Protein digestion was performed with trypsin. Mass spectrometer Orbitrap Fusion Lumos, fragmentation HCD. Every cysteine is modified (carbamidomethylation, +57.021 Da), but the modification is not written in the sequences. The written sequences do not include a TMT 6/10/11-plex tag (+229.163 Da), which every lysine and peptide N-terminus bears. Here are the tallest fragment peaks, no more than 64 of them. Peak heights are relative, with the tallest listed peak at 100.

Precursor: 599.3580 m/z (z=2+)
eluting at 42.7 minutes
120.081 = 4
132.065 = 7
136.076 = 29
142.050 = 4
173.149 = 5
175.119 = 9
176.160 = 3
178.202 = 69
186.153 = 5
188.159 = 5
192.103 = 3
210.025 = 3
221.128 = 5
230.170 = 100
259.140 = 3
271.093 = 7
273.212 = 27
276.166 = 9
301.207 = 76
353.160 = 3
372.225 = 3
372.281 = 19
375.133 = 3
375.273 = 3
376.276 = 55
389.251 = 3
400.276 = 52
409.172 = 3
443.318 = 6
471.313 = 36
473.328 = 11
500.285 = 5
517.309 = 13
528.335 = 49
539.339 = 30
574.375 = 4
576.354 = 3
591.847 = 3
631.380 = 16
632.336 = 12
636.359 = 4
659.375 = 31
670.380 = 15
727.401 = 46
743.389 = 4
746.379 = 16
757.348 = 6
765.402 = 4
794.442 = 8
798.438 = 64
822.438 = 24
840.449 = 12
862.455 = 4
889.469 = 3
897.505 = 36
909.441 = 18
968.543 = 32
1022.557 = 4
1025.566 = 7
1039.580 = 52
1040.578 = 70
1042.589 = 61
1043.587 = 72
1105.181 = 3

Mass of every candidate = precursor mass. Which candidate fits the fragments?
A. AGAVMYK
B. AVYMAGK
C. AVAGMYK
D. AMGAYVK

Answer: C
Ion matches (b and y): 8 for A, 7 for B, 12 for C and 4 for D.

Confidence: 0.99
Labelled peaks:
y1 376.276
y2 539.339
y3 670.380
y4 727.401
y5 798.438
y6 897.505
b1 301.207
b2 400.276
b3 471.313
b4 528.335
b5 659.375
b6 822.438
a1 273.212
a2 372.281
a3 443.318
a5 631.380
a6 794.442
imm(Y) 136.076
tag ion 230.170